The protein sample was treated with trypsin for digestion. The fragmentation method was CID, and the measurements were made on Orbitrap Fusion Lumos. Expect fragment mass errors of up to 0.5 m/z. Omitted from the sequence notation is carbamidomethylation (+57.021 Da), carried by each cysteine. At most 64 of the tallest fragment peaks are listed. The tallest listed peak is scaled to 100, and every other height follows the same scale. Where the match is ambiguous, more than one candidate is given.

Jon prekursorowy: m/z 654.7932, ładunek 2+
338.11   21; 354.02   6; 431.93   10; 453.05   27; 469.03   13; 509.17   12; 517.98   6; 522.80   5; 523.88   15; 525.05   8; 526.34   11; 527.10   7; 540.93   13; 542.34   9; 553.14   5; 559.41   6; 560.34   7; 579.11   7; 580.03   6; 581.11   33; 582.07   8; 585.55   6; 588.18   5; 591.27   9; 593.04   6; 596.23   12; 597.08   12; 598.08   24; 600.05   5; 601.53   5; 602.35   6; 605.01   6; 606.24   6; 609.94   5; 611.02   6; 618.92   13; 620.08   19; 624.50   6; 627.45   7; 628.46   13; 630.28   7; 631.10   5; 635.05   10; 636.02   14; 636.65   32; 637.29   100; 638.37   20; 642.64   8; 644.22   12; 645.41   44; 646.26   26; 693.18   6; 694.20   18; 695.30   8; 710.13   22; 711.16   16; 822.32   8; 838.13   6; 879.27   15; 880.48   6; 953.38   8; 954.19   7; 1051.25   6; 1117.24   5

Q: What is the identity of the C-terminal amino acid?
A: The residue is arginine (R).

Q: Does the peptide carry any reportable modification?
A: No modification to report.

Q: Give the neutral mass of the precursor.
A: 1307.572 Da, the result of (m/z minus 1.00728) times 2.

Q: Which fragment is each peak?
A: 338.11 y2+ +YR | 453.05 y3+ +D | 581.11 y4+ +Q | 694.20 y5+ +L | 822.32 y6+ +Q | 1051.25 y8+ +ND | 526.34 y8++ | 354.02 b3-H2O+ | 469.03 b4-H2O+ | 598.08 b5-NH3+ | 710.13 b6-H2O+ | 838.13 b7-H2O+ | 953.38 b8-H2O+ | 1117.24 b9-NH3+ | 645.41 prec-H2O++ | 582.07 y4+ isotope | 695.30 y5+ isotope

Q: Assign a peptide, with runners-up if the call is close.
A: EQNDQLQDYR
Match probability: 0.99

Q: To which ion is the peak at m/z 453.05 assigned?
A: The peak at m/z 453.05 belongs to y3+, i.e. the last 3 residues (DYR), charge 1+.

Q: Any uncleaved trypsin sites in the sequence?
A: No missed cleavages.

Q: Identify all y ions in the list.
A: y2, y3, y4, y5, y6 and y8.

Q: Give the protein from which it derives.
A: Uncharacterized protein (PIBRA_LOCUS14461, A0A9P0U436, Pieris brassicae), residues 556 to 565; it is shared, with other genes numbering 1.